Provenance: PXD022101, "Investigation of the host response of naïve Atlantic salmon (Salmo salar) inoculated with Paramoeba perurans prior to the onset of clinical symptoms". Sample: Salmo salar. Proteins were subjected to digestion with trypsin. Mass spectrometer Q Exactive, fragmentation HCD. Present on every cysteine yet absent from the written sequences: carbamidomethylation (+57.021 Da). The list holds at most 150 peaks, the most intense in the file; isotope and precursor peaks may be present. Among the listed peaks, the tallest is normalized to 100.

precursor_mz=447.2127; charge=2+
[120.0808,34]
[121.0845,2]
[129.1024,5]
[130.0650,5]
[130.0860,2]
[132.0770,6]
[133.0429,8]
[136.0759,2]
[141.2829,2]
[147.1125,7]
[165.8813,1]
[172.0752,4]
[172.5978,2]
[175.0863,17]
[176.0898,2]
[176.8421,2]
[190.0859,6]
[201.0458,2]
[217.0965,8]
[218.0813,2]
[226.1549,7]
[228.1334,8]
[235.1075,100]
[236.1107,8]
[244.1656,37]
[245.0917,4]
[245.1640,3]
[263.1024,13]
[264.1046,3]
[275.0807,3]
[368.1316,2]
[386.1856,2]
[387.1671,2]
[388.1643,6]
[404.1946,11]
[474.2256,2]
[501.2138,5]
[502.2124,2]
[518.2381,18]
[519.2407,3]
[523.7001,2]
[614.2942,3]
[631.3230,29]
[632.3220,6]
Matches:
* DFLNCPK | 0.99
Matched intensity: 82%; Cleavages seen: 5 of 6; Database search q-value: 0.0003; Protein: Proteoglycan 4 isoform X1 (LOC106584136, A0A1S3PA95); Taxon: Salmo salar
Fragment annotation: 120.08: imm F, 121.08: imm F isotope, 129.10: y1-H2O, 130.09: y1-NH3, 133.04: imm C(cam), 147.11: y1, 226.15: y2-H2O, 228.13: int. LN, 235.11: a2, 236.11: a2 isotope, 244.17: y2, 245.09: b2-H2O, 263.10: b2, 264.10: b2 isotope, 275.08: int. NC, 386.19: y3-H2O, 387.17: y3-NH3, 388.16: int. LNC, 404.19: y3, 501.21: y4-NH3, 502.21: y4-NH3 isotope, 518.24: y4, 519.24: y4 isotope, 614.29: y5-NH3, 631.32: y5, 632.32: y5 isotope